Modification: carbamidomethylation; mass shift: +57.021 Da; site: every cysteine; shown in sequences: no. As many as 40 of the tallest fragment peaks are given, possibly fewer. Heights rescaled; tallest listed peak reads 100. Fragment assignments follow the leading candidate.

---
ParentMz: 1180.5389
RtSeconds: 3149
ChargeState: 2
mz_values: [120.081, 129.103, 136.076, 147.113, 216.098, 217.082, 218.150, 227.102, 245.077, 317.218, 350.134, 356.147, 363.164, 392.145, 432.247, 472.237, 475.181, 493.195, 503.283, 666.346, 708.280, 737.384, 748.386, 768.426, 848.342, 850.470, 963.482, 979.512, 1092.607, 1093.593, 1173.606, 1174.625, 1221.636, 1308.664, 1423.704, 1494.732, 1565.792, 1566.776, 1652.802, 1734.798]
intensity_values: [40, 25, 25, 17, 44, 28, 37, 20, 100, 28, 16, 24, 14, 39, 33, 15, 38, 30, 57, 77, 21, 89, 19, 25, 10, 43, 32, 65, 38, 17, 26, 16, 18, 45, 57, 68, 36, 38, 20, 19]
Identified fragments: y7 = 737.384 | y6 = 666.346 | y14 = 1494.732 | y9 = 979.512 | y13 = 1423.704 | y5 = 503.283 | y12 = 1308.664 | int TN = 216.098 | y8 = 850.470 | imm(F) = 120.081 | y10 = 1092.607 | y2 = 218.150 | y4 = 432.247 | y3 = 317.218 | int SE = 217.082 | y1-18 = 129.103 | imm(Y) = 136.076 | y11 = 1221.636 | y1 = 147.113 | int YAD = 350.134 | int FTN = 363.164
Possible peptides:
#1 [+42.0106]-EFTNTCAADSEIELAYADVAK [very strong]
Chemical formula: C101H154N24O39S
Calculated monoisotopic mass: 2359.0526 Da
Precursor mass error: +4.5 ppm
Share of listed intensity explained: 61%
Bonds covered: 14 of 20
Residues the ladder does not order: E1-A7

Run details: The biological source of the sample is Homo sapiens. Fragmentation was carried out by HCD.